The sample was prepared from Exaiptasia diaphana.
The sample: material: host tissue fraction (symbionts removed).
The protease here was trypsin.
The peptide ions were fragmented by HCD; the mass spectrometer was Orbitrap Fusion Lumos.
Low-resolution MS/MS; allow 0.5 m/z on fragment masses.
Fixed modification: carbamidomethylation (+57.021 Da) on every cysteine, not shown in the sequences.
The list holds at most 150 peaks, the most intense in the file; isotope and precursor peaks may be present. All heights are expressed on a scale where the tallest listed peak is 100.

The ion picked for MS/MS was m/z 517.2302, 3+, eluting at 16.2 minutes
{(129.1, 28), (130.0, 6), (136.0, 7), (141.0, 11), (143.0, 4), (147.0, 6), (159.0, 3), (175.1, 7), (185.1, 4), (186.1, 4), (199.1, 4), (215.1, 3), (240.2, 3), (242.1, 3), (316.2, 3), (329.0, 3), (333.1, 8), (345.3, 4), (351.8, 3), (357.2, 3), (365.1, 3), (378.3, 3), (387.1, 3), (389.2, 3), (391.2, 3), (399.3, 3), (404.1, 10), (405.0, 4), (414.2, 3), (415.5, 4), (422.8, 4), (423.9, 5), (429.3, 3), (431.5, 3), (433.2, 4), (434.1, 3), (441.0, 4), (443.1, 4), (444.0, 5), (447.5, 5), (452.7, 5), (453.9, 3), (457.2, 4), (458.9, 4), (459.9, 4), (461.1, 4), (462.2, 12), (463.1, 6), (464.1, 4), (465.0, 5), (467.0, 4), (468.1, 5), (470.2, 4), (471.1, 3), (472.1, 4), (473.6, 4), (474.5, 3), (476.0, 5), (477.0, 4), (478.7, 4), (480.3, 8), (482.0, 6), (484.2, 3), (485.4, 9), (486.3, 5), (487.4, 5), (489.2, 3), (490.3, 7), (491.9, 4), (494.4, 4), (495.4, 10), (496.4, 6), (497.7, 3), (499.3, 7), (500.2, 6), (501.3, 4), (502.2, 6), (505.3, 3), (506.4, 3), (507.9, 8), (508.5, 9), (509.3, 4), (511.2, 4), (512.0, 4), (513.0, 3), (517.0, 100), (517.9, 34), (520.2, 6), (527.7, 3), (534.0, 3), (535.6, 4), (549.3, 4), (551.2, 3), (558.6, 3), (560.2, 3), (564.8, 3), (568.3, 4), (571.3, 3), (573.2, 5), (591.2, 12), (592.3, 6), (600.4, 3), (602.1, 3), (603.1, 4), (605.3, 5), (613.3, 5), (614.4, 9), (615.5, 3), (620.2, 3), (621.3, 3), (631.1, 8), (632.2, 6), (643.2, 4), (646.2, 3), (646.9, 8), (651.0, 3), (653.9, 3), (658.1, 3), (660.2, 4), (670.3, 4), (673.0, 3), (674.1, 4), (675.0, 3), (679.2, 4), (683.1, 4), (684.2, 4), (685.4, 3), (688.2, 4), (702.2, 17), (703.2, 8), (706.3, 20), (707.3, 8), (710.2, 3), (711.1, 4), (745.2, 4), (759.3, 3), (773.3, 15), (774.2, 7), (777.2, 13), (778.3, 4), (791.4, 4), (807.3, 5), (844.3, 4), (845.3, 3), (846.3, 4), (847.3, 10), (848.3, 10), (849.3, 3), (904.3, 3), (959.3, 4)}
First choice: ERESEAAADEESAR
P(correct): 0.99
Elemental formula: C59H96N20O29
Calculated mass: 1548.6652 Da
Error: +2.3 ppm
Share of listed intensity explained: 21%
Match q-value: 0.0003
Measured neutral mass: 1548.669 Da
Order not shown by the fragments: E1-E3, S12-A13
Marked peaks:
y1 175.1
y3 333.1
y7^2 389.2
b8^2 422.8
y4 462.2
b9^2 480.3
b4 502.2
y11^2 568.3
y5 591.2
y5+i 592.3
b5 631.1
b6 702.2
b6+i 703.2
y6 706.3
y6+i 707.3
b7 773.3
b7+i 774.2
y7 777.2
y7+i 778.3
b8 844.3
y8 848.3
y8+i 849.3
b9 959.3